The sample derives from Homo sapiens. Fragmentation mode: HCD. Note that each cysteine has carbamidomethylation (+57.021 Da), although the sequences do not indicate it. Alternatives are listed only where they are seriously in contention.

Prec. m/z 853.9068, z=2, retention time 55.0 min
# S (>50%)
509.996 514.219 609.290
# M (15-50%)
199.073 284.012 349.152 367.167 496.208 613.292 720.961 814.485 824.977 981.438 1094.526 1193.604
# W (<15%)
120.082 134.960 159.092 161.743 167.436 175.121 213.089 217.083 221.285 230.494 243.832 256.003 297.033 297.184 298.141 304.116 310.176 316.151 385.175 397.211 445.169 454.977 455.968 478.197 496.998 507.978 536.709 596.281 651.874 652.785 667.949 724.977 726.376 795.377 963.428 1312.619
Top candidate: (pyro)-QVSSEVLEGWPDSYK
Confidence: 0.99
Lower-ranked matches: nothing close
Modifications: cyclisation to pyroglutamate on the N-terminus; Calculated mass: 1705.7835 Da; Bond coverage: 9 of 14; Measured neutral mass: 1705.799 Da; Order not fixed by the main ion series: Q1-S3, E8-G9, P11-D12, Y14-K15
Fragment assignments: imm(W) at 159.092, internal SE-H2O at 199.073, internal PD at 213.089, internal SE at 217.083, b3 at 298.141, internal SSE at 304.116, y2 at 310.176, internal SEV at 316.151, b4-H2O at 367.167, b4 at 385.175, y3 at 397.211, b5-H2O at 496.208, b5 at 514.219, y5 at 609.290, b6 at 613.292, b7 at 726.376, y6 at 795.377, y8-H2O at 963.428, y8 at 981.438, y9 at 1094.526, y10 at 1193.604